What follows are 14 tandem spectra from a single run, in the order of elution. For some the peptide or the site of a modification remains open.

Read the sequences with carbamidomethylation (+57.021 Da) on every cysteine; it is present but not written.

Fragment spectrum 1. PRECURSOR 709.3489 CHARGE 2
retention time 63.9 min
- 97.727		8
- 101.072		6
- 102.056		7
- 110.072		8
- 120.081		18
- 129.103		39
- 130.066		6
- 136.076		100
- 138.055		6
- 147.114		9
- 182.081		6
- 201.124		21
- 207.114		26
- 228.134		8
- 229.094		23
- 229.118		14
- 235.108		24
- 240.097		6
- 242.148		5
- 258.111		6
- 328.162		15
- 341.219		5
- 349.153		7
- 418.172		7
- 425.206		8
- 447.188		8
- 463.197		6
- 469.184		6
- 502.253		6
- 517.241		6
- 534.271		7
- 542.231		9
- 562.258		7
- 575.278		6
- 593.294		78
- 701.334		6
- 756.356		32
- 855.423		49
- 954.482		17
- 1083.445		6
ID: YANNVVYPAYDK isolated at M+1
Probability: 99%
Annotated peaks: 136.08: imm. Y, 593.29: y5+, 855.42: y7+, 129.10: y1-H2O+, 756.36: y6+, 207.11: a2+, 235.11: b2+, 229.09: int(NN), 954.48: y8+, 328.16: int(NNV), 147.11: y1+, 425.21: y3+, 447.19: int(PAYD), 534.27: a5+, 562.26: b5+, 349.15: b3+, 463.20: b4+, 575.28: y5-H2O+

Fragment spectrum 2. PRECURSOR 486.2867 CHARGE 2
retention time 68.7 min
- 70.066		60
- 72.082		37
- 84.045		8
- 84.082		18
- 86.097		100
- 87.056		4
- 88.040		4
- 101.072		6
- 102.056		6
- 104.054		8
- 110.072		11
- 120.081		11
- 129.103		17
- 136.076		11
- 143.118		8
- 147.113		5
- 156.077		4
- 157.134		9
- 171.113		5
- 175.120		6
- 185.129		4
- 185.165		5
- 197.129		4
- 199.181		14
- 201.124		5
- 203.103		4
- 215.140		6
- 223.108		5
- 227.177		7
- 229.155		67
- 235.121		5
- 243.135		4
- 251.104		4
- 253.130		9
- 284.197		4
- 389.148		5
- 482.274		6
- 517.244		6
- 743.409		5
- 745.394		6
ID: no reliable match

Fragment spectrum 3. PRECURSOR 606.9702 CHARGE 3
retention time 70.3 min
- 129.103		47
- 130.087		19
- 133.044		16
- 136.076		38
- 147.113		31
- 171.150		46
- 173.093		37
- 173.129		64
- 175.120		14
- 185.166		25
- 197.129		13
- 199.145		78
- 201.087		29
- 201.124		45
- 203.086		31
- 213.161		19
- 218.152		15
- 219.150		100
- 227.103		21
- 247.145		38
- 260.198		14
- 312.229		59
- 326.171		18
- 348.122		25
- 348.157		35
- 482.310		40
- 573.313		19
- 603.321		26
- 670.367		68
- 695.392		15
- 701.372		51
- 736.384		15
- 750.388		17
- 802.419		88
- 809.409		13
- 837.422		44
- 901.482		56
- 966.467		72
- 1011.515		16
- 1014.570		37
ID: AEM(ox)MPEVLPDRSEVAK isolated at M+1
Probability: 80%
Alternative assignments: AEMM(ox)PEVLPDRSEVAK isolated at M+1 (confidence 10%)
The doubt is over which residue is modified.
Annotated peaks for the first candidate: 670.37: y12++, 901.48: y8+, 129.10: y1-H2O+, 201.12: y2-NH3+, 1014.57: y9+, 173.09: a2+, 147.11: y1+, 201.09: b2+, 348.12: b3+, 130.09: y1-NH3+, 326.17: int(PEV), 218.15: y2+, 809.41: y14++

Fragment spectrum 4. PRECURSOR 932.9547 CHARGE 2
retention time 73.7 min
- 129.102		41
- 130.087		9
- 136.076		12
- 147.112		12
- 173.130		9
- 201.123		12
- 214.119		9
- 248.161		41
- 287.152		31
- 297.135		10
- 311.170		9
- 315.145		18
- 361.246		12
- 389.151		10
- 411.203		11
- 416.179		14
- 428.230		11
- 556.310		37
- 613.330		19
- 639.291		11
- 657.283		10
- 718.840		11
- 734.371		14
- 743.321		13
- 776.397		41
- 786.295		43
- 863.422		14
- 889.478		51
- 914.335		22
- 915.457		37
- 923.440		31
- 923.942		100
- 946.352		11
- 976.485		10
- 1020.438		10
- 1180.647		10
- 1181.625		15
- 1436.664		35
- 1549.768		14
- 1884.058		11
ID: QWIGCDKLEGSNDITK isolated at M+1
Probability: 99%
Annotated peaks: 923.94: parent-NH3++, 248.16: y2+, 129.10: y1-H2O+, 1436.66: y13+, 923.44: parent-H2O++, 287.15: a2+, 315.15: b2+, 1549.77: y14+, 734.37: y7+, 863.42: y8+, 743.32: b13-H2O++, 361.25: y3+, 147.11: y1+, 428.23: b3+, 718.84: y13++, 411.20: b3-NH3+, 297.14: b2-H2O+, 976.49: y9+, 130.09: y1-NH3+

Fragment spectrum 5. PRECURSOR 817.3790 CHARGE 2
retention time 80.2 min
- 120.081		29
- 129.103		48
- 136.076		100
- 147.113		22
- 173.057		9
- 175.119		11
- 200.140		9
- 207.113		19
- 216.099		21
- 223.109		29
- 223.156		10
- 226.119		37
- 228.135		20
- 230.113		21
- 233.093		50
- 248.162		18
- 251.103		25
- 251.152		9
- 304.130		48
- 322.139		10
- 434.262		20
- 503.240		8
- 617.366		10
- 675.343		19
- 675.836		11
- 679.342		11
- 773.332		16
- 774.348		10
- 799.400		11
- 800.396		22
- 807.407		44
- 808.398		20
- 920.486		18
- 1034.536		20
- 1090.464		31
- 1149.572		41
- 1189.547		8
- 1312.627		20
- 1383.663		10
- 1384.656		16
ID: YSAYDNIQNMSVTK
Probability: 90%
Annotated peaks: 136.08: imm. Y, 233.09: b2-H2O+, 129.10: y1-H2O+, 304.13: b3-H2O+, 807.41: y7+, 1149.57: y10+, 223.11: a2+, 251.10: b2+, 147.11: y1+, 228.14: int(NI), 434.26: y4+, 1034.54: y9+, 1312.63: y11+, 920.49: y8+, 248.16: y2+, 679.34: y6+, 322.14: b3+, 1383.66: y12+, 200.14: int(NI-CO)

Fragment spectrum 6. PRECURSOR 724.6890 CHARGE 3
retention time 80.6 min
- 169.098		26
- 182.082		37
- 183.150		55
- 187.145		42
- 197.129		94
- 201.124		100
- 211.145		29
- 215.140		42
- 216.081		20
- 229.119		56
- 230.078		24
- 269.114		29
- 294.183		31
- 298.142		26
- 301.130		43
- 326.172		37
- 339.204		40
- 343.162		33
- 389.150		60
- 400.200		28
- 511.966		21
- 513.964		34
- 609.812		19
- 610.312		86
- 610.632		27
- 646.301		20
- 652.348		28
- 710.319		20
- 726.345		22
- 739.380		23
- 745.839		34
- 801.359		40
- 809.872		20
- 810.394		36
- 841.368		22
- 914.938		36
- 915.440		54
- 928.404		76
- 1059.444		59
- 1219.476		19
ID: ITEPIQAEGGDNHASPNFFK
Probability: 90%
Annotated peaks: 197.13: b2-H2O+, 915.44: y17++ isotope, 187.15: a2+, 215.14: b2+, 339.20: int(PIQ), 801.36: y15-NH3++, 326.17: b3-H2O+, 914.94: y17++, 745.84: y14++, 294.18: y2+, 652.35: y5+, 230.08: int(GGD), 739.38: y6+, 710.32: y13++, 809.87: y15++

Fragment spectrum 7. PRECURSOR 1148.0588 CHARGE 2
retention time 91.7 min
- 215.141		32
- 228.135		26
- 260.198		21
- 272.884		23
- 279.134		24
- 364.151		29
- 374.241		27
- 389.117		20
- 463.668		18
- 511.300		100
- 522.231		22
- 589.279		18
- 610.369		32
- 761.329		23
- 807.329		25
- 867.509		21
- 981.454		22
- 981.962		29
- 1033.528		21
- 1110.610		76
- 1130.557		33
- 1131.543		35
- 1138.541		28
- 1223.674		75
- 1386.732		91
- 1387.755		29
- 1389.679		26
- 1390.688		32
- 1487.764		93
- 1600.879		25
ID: TEDM(ox)SNLTYLNEASVVHNLK isolated at M+1
Probability: 95%
Annotated peaks: 511.30: y4+, 1386.73: y12+, 1110.61: y10+, 1223.67: y11+, 610.37: y5+, 215.14: int(LT), 1138.54: parent-H2O++, 374.24: y3+, 228.14: int(NL), 1600.88: y14+, 807.33: b7+, 867.51: y8+, 260.20: y2+

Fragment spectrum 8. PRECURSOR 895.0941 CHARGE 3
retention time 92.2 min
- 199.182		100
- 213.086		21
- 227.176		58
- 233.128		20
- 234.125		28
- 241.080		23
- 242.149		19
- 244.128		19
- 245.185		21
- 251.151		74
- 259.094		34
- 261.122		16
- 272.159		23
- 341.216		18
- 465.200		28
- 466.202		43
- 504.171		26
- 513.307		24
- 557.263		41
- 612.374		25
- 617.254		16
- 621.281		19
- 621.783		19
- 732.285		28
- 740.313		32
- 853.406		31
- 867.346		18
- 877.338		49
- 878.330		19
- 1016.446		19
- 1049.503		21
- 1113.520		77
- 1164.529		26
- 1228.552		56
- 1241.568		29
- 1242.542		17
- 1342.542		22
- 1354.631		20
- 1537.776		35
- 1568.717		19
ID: LIADGSTHCGTAGLVDPYLDTEM(ox)TK isolated at M+2
Probability: 90%
Annotated peaks: 199.18: a2+, 1113.52: b11+, 227.18: b2+, 1228.55: y10+, 557.26: b11++, 740.31: y6+, 853.41: y7+, 1241.57: b13+, 213.09: int(DP), 233.13: int(PY-CO), 1354.63: b14+, 621.78: b13++ isotope, 242.15: int(AGL), 1016.45: y8+, 1568.72: b16+, 621.28: b13++, 261.12: int(PY)

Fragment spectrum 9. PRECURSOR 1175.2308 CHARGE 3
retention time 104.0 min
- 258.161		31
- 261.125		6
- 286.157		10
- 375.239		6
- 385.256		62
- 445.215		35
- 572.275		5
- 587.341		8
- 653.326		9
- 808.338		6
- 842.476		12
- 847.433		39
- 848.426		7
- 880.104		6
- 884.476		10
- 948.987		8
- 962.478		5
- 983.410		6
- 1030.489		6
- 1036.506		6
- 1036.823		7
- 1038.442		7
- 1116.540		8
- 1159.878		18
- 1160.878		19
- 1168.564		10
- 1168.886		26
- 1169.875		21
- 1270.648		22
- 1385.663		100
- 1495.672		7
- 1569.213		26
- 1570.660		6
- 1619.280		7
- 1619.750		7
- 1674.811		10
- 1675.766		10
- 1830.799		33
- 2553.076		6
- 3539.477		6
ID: WVETMYGDTVAWGEERPNQRPGETFAEPLR isolated at M+2
Probability: 60%
Annotated peaks: 385.26: y3+, 258.16: a2+, 1168.89: parent-NH3+++, 1569.21: b27++, 1270.65: y22++, 1168.56: parent-H2O+++, 884.48: y15++, 286.16: b2+, 948.99: y16++, 1495.67: b26-H2O++, 962.48: y8+

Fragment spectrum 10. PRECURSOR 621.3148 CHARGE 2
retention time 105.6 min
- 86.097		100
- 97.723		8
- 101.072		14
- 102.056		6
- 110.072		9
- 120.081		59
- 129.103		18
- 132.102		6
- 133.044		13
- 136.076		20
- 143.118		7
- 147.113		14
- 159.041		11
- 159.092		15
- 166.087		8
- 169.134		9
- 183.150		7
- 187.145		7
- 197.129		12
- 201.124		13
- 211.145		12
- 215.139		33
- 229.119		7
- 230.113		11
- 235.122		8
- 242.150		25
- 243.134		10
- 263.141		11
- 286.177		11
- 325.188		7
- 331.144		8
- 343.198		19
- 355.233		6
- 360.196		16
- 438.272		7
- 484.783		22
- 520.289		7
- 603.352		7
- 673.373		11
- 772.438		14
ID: IGCFLMPHPGL
Probability: 40%
Annotated peaks: 86.10: imm. L/I, 120.08: imm. F, 133.04: imm. C(cam), 286.18: y3+, 110.07: imm. H, 331.14: b3+, 143.12: a2+, 520.29: y5+, 132.10: y1+

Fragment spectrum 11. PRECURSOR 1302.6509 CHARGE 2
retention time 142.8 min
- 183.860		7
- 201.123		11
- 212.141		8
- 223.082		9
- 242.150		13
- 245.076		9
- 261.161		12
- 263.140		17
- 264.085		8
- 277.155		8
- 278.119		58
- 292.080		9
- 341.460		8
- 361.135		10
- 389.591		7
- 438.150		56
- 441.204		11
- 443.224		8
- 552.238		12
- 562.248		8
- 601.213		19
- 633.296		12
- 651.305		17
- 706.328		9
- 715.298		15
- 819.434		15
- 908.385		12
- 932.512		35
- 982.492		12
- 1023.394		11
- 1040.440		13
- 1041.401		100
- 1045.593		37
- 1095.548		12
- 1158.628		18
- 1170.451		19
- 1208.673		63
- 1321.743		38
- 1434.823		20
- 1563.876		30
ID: LLKEGYEVLYLIEPVDEYCMQ
Probability: 90%
Annotated peaks: 1041.40: y8+, 1208.67: b10+, 278.12: y2+, 438.15: y3+, 1321.74: b11+, 1045.59: b9+, 932.51: b8+, 1563.88: b13+, 1434.82: b12+, 601.21: y4+, 1170.45: y9+, 1023.39: y8-H2O+, 245.08: int(DE), 292.08: int(CM), 277.16: int(LY), 264.09: int(CM-CO)

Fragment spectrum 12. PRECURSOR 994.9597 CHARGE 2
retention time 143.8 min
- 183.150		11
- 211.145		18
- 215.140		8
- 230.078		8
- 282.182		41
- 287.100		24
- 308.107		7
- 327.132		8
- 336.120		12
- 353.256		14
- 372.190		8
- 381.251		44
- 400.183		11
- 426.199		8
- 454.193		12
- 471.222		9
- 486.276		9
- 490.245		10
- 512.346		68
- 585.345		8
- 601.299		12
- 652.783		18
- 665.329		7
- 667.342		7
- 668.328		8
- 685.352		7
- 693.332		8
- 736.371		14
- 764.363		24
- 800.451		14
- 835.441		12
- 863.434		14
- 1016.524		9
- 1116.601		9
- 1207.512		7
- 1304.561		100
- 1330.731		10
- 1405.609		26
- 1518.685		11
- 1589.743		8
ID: DNGLALTPPMGWMDWER
Probability: 99%
Annotated peaks: 1304.56: y10+, 1405.61: y11+, 287.10: b3+, 652.78: y10++, 454.19: b5-NH3+, 400.18: b4+, 1518.69: y12+, 490.25: y3+, 471.22: b5+, 230.08: b2+, 215.14: int(LT), 1589.74: y13+, 668.33: b7-NH3+, 372.19: a4+, 1207.51: y9+, 667.34: b7-H2O+, 685.35: b7+

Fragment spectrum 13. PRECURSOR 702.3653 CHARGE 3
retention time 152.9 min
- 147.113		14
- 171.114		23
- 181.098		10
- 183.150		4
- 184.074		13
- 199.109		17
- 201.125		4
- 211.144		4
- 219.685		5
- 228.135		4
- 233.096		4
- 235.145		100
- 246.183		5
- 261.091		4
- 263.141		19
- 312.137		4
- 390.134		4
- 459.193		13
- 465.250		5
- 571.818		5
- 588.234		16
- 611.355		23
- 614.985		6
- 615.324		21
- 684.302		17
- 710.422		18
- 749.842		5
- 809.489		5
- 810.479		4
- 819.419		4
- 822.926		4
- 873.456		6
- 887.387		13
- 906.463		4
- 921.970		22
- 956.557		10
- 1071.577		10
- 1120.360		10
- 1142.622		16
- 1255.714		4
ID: VYPTMEELADFVVHEVVK
Probability: 99%
Annotated peaks: 235.15: a2+, 611.36: y5+, 171.11: int(PT-CO), 921.97: y16++, 263.14: b2+, 710.42: y6+, 199.11: int(PT), 1142.62: y10+, 588.23: int(PTMEE), 147.11: y1+, 459.19: int(PTME), 956.56: y8+, 1071.58: y9+, 181.10: int(PT-H2O), 614.99: y16+++, 873.46: y15++, 465.25: int(VVHE), 246.18: y2+, 809.49: y7+, 571.82: y10++, 233.10: int(TM), 822.93: y14++, 1255.71: y11+, 261.09: int(ME), 390.13: int(MEE)

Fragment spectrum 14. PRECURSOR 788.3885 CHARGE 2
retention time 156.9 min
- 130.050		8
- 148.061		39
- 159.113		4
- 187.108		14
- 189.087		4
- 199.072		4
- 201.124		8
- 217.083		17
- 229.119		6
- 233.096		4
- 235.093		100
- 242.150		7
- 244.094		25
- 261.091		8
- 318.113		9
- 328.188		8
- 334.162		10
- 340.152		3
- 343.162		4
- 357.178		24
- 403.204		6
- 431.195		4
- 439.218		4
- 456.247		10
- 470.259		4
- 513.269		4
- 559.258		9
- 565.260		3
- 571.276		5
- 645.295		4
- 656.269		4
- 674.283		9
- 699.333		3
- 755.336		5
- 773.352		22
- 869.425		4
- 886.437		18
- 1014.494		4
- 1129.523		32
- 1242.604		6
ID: MEGLQDVIQDIVSE
Probability: 99%
Annotated peaks: 235.09: y2+, 148.06: y1+, 1129.52: b10+, 244.09: int(QD), 357.18: int(LQD), 773.35: b7+, 886.44: b8+, 217.08: y2-H2O+, 187.11: int(VS), 334.16: y3+, 456.25: int(LQDV), 318.11: b3+, 674.28: b6+, 559.26: b5+, 328.19: int(DVI), 201.12: int(DI-CO), 261.09: b2+, 130.05: y1-H2O+, 242.15: int(LQ), 229.12: int(DI), 1242.60: b11+, 403.20: a4+, 755.34: b7-H2O+, 431.20: b4+, 159.11: int(VS-CO), 1014.49: b9+, 470.26: int(IQDI), 233.10: a2+, 343.16: int(QDV), 656.27: b6-H2O+

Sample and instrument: Sample source (organism): Nematostella vectensis. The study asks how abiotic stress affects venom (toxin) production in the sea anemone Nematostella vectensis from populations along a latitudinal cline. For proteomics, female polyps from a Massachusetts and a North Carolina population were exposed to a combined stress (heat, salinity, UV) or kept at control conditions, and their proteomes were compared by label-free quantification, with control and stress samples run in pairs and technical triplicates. Conditions of this sample: material: whole polyps (3 females pooled); strain: North Carolina population; treatment: control (20 °C, normal conditions). Proteolysis was carried out with trypsin. Fragmentation by HCD; spectra measured on Q Exactive.